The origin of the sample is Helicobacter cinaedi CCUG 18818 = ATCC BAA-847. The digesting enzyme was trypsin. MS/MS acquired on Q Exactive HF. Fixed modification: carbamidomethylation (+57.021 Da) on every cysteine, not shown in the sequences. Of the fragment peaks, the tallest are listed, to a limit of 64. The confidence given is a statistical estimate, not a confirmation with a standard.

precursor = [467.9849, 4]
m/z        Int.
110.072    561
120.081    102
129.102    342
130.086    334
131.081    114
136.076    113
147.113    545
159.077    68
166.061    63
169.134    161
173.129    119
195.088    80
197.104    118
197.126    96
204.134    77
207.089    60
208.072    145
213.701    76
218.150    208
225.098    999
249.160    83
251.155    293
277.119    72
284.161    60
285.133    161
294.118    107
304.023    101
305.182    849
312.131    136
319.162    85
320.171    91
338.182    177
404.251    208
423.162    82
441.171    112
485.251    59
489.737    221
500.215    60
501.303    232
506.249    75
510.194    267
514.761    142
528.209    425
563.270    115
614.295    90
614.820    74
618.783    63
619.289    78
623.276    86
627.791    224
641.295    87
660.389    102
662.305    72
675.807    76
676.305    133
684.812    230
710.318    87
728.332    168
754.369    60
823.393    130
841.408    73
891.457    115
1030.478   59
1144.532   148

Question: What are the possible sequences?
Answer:
1. SHSESISIHFENPVSAK | confident

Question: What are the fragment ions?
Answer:
b2	225.098
y3	305.182
Imm-H	110.072
y1	147.113
b5	528.209
y1-H2O	129.102
y1-NH3	130.086
y5++	251.155
b5-H2O	510.194
y5	501.303
b12++	684.812
b11++	627.791
b9++	489.737
y2	218.150
y4	404.251
int SIH	338.182
int HF	285.133
y9++	514.761
b3	312.131
b12-NH3++	676.305
b8-H2O	823.393
a2	197.104
b10++	563.270
y8	891.457
int SA-CO	131.081
b4	441.171
b3-H2O	294.118
Imm-F	120.081
int SIH-H2O	320.171
b7-H2O	710.318
b6	641.295
b6-H2O	623.276
b4-H2O	423.162
b11-H2O++ iso1	619.289
b12-H2O++	675.807
y9-NH3++	506.249
y11++	614.820
b8	841.408
int FE	277.119
int SA	159.077
b11-H2O++	618.783
b2-H2O	207.089
int PVS	284.161
int SIHF	485.251